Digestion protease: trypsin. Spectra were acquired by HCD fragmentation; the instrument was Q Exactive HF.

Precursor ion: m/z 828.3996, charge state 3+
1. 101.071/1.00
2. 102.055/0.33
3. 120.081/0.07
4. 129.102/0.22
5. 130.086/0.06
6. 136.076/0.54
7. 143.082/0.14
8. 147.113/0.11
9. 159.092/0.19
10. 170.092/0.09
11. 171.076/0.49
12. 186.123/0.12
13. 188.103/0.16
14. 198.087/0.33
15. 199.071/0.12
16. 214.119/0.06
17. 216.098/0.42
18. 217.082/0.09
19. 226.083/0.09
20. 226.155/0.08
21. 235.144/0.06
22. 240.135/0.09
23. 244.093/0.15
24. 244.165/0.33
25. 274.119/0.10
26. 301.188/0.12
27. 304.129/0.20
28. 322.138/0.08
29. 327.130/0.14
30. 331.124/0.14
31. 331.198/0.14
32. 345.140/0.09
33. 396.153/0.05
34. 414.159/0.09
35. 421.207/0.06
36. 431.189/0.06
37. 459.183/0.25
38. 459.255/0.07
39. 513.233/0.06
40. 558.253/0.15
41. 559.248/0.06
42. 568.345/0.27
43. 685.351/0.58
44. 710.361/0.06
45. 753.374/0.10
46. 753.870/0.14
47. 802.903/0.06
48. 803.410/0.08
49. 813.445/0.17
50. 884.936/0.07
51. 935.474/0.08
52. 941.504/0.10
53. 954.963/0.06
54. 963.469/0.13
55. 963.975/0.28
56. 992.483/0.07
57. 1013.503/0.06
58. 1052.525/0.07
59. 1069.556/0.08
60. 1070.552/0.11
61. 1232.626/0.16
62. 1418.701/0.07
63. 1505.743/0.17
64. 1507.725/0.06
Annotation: 101.07: a1, 102.06: Imm-E, 129.10: y1-18, 130.09: y1-17, 136.08: Imm-Y, 147.11: y1, 159.09: Imm-W, 186.12: internal-NV-28, 188.10: a2, 198.09: b2-18, 199.07: internal-SE-18, 214.12: internal-NV, 216.10: b2, 217.08: internal-SE, 226.08: internal-EN-18, 226.16: y2-18, 244.09: internal-EN, 244.17: y2, 274.12: internal-SW, 304.13: internal-GTY-18, 322.14: internal-GTY, 327.13: b3-18, 331.12: internal-SEN, 331.20: y3, 345.14: b3, 421.21: internal-VGTY, 431.19: a4, 459.18: b4, 459.26: y4, 558.25: b5, 685.35: y6, 753.37: y12^2, 753.87: y12^2 isotope, 802.90: y13^2, 803.41: y13^2 isotope, 813.45: y7, 941.50: y8, 954.96: y16-17^2, 963.47: y16^2, 963.98: y16^2 isotope, 1052.53: y9-17, 1069.56: y9, 1232.63: y10, 1418.70: y11, 1505.74: y12
Match: (cam)-ASENVGTYVSWYQQKPEQSPK (75%)